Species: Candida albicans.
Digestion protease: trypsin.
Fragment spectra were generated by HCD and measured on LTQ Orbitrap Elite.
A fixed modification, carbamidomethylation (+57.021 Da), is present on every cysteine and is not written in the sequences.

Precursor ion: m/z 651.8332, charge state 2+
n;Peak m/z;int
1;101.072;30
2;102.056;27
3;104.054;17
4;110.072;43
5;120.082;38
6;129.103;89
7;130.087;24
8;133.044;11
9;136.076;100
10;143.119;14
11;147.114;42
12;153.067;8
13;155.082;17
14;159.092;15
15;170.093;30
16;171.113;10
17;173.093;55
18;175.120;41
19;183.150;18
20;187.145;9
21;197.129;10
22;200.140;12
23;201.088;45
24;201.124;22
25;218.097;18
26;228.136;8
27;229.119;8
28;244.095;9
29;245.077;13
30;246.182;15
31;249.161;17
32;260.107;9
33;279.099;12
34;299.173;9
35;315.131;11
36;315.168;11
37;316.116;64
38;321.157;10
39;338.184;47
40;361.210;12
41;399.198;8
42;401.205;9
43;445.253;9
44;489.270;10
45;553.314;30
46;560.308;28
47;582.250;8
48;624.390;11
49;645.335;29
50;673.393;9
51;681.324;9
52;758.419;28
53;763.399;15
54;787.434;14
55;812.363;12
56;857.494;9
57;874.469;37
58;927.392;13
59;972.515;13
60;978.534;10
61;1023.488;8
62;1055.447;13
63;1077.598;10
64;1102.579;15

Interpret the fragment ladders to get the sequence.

Given a precursor m/z of 651.8332 and a charge of 2+, the neutral mass equals 1301.652 Da.

y ladder, starting at 19.018 for water plus a proton, read from the C-terminus:
y1 147.114: +128.096 = K
y2 246.182: +99.068 = V
y3 361.210: +115.028 = D
y4 489.270: +128.060 = Q
y5 560.308: +71.038 = A
y6 673.393: +113.085 = L/I
y7 787.434: +114.041 = N
y8 874.469: +87.035 = S
y10 1102.579: +228.110 = a gap that fits D + L/I, or E + V, or M + P (order open)
MH+ - last y ion: 200.08 = a gap that fits A + E (order open)

Reading the b ions from the N-terminus, with a proton (1.007) as the start:
b2 201.088: +200.081 = a gap that fits A + E (order open)
b3 316.116: +115.028 = D

From b 316.116, y 874.469 and the neutral mass: 113.08 = L/I

Partial sequence: [200.081 Da]DLSNLAQDVK. Each L may be isoleucine.

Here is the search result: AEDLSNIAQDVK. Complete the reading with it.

200.081 Da is AE, whose residues add up to 200.080.
The peptide's calculated mass is 1301.646 Da.

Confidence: confident
Matched peaks: {"147.11": "y1", "246.18": "y2", "361.21": "y3", "489.27": "y4", "560.31": "y5", "673.39": "y6", "787.43": "y7", "874.47": "y8", "1102.58": "y10", "201.09": "b2", "316.12": "b3", "129.10": "y1-H2O", "130.09": "y1-NH3", "173.09": "a2", "299.17": "int(NIA)", "315.13": "int(AQD)", "315.17": "int(LSN)", "101.07": "Imm-Q", "102.06": "Imm-E"}
Probable second peptide in the scan: NMQDMVEDYR [z=2] - y1 175.12, y2 338.18, y5 681.32, y6 812.36, y7 927.39, y8 1055.45